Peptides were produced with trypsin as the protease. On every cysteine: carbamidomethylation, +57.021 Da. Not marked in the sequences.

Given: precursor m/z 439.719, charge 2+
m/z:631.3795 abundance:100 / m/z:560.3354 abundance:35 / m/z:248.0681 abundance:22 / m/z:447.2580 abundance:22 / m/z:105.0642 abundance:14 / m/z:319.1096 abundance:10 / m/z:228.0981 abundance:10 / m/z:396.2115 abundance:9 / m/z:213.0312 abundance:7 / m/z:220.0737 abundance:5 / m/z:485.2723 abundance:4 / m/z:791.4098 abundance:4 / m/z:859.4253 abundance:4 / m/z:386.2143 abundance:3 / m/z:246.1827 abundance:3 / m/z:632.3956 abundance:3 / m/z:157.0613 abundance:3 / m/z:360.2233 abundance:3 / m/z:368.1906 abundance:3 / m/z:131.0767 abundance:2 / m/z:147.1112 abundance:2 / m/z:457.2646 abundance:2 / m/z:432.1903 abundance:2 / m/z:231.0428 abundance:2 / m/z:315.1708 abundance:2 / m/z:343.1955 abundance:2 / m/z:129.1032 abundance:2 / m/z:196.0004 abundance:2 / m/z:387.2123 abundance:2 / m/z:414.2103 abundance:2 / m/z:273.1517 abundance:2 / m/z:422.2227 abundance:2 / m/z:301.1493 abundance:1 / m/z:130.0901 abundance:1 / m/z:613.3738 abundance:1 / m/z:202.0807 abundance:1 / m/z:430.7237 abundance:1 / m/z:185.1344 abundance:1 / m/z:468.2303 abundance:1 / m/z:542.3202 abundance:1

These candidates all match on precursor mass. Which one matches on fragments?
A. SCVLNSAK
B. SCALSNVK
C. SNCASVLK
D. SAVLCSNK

B: SCALSNVK.

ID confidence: 99%
Assignments:
129.1032,y1-H2O
130.0901,y1-NH3
147.1112,y1
202.0807,SN internal
220.0737,a2
246.1827,y2
248.0681,b2
301.1493,SNV internal
315.1708,LSN internal
319.1096,b3
343.1955,y3-NH3
360.2233,y3
387.2123,y7-H2O++
396.2115,y7++
430.7237,precursor-H2O++
432.1903,b4
447.2580,y4
542.3202,y5-H2O
560.3354,y5
613.3738,y6-H2O
631.3795,y6
791.4098,y7